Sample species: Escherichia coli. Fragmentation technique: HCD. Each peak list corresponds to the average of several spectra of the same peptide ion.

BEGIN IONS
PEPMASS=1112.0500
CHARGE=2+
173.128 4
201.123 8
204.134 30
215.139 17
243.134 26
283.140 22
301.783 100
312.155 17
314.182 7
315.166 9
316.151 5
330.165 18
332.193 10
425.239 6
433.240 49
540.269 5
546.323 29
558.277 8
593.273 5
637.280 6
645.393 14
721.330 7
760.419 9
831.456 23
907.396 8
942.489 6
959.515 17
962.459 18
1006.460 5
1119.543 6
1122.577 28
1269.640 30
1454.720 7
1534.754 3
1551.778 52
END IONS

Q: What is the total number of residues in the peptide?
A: Number of residues: 20.

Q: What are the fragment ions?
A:
- y14+, 1551.78
- y4+, 433.24
- y2+, 204.13
- y11+, 1269.64
- y5+, 546.32
- y10+, 1122.58
- b2+, 243.13
- y8+, 831.46
- int. PGQ, 283.14
- b3+, 330.17
- y9+, 959.52
- a2+, 215.14
- b3-H2O+, 312.16
- y6+, 645.39
- y3+, 332.19
- y7+, 760.42
- y3-NH3+, 315.17
- b5+, 558.28
- int. SL, 201.12
- y13+, 1454.72
- int. PGQFYQ, 721.33
- y3-H2O+, 314.18
- y9-NH3+, 942.49
- b4-H2O+, 425.24
- int. PGQFY, 593.27
- int. SLD, 316.15
- b5-H2O+, 540.27
- int. SL-CO, 173.13
- y14-NH3+, 1534.75

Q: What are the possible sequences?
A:
- LESLDNPGQFYQADVLTQGK (confident)